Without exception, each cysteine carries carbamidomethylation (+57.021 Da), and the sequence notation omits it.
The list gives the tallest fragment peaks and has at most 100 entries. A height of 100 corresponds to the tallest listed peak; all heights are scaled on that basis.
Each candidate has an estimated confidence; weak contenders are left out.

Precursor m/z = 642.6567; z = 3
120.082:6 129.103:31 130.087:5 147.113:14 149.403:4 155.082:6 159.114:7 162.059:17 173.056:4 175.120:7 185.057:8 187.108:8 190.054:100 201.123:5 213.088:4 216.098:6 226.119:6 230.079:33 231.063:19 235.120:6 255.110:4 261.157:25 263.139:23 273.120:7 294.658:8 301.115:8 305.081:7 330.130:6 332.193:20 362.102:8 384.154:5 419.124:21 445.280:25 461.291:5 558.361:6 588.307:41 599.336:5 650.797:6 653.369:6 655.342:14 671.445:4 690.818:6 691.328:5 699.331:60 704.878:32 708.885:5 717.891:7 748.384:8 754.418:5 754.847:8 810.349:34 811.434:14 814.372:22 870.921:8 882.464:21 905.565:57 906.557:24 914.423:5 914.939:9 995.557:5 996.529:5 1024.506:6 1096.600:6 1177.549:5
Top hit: DDVTSPGGTTIAGVHELEK [toss-up] or DDVTSPGGTTIAGVHEIEK [toss-up]
Assigned peaks for the leading candidate: {"147.113": "y1", "655.342": "y5", "754.418": "y6", "811.434": "y7", "882.464": "y8", "995.557": "y9", "1096.600": "y10", "599.336": "y11^2+", "704.878": "y14^2+", "748.384": "y15^2+", "231.063": "b2", "330.130": "b3", "129.103": "y1-18", "130.087": "y1-17"}

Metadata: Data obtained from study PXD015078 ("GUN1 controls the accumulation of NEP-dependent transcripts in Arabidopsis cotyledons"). The sample comes from Arabidopsis thaliana. Recorded for this sample: strain: Col-0; genotype: wild type; material: seedlings (cotyledons); treatment: lincomycin; time: 6 days after sowing; extract: soluble protein fraction. The proteins had been digested by trypsin. Which instrument? Q Exactive.